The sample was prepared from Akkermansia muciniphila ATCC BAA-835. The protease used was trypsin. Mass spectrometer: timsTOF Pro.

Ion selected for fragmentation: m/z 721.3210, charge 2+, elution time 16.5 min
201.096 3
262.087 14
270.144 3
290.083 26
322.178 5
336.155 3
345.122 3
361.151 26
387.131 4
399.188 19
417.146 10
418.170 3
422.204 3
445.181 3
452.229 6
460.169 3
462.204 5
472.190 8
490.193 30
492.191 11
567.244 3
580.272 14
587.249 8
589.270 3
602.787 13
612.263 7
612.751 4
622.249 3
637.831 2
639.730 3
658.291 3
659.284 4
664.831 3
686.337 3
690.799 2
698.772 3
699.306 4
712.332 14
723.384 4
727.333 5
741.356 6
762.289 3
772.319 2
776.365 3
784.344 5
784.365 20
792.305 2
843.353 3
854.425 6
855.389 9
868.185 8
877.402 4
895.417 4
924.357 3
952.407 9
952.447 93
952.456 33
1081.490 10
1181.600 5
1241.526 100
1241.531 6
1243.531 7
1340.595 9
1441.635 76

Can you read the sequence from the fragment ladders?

For the precursor at m/z 721.3210 in charge state 2+, the neutral mass is 1440.627 Da.

y ions, from the C-terminus, starting at water plus a proton (19.018):
y(n) 580.272: +561.254 = an unassigned stretch
y(n) 727.333: +147.061 = F
y(n) 784.365: +57.032 = G
y(n) 855.389: +71.024 = A
y(n) 952.456: +97.067 = P
y(n) 1081.490: +129.034 = E
y(n) 1241.526: +160.036 = C(+57.02)
y(n) 1340.595: +99.069 = V
Remainder from the last y ion to MH+: 101.04 = T

b series | from N-terminus | start H+ (1.007):
b(n) 361.151: +360.144 = an unassigned stretch
b(n) 490.193: +129.042 = E
b(n) 587.249: +97.056 = P
b(n) 658.291: +71.042 = A

From these steps alone: TVC(+57.02)EPAGF<561.254>.

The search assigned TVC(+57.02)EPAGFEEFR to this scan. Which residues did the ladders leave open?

EEFR weighs 561.255, for the gap of 561.254.
Its calculated mass is 1440.634 Da, and the precursor gives 1440.627.

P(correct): 99%
Fragment matches: {"y10": 1241.526, "p": 1441.635, "y8": 952.456, "b4": 490.193, "b3": 361.151, "internal-C(+57.02)E": 290.083, "y6": 784.365, "internal-C(+57.02)E-CO": 262.087, "p-H2O^2": 712.332, "y4": 580.272, "y9": 1081.490, "y7": 855.389, "y11": 1340.595, "b4-H2O": 472.190, "b5": 587.249, "y10-H2O^2": 612.263, "a4": 462.204, "y5": 727.333, "y10-NH3^2": 612.751, "internal-C(+57.02)EP": 387.131, "b6": 658.291}